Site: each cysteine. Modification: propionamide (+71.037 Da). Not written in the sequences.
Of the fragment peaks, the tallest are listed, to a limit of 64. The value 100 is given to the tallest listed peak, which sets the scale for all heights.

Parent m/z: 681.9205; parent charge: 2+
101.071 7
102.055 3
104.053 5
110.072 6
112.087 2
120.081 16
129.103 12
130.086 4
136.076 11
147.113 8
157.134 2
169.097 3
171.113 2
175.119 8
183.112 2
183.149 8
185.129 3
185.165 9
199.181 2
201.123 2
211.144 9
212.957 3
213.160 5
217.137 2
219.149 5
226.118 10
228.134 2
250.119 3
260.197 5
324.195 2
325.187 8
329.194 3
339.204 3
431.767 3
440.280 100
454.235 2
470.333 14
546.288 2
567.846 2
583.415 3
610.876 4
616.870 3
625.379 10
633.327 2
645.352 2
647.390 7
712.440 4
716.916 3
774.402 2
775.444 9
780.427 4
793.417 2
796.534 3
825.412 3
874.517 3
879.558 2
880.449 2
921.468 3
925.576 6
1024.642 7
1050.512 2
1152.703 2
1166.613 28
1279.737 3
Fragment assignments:
ion	m/z
y(1) +K	147.113
y(2) +L	260.197
y(4) +PL	470.333
y(5) +L	583.415
y(7) +NV	796.534
y(8) +E	925.576
y(9) +V	1024.642
y(10) +Q	1152.703
y(11)++ +P	625.379
b(2) +LP	211.144
b(3) +Q	339.204
b(7)	780.427
y(1)-H2O	129.103
y(1)-NH3	130.086
y(10)-H2O++	567.846
y(11)-NH3++	616.870
a(2)	183.149
int(PQV)	325.187
immonium Q	101.071
immonium E	102.055
Leading candidate: LPQVENVLPLLK
How sure: firm, 99%
Modified residues: none
Theoretical neutral mass: 1361.8282 Da
Mass error: -1.3 ppm
Explained intensity: 29%
Bond coverage: 9 of 11
Precursor neutral mass: 1361.826 Da
Residues the ladder does not order: N6-V7, P9-L10
Another precursor seems to contribute: IAEEFEVELER, 2+, precursor 682.34. Ions: y(1) 175.119, b(2) 185.129, y(4) 546.288, y(6) 774.402, y(7) 921.468, y(8) 1050.512

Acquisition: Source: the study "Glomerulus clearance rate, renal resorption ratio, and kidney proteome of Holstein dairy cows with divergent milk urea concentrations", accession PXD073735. The sample is from Bos taurus. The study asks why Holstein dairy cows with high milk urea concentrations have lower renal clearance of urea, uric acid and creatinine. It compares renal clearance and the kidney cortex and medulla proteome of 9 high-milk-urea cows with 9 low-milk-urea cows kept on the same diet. The protease here was trypsin. Analysis was carried out on Q Exactive HF.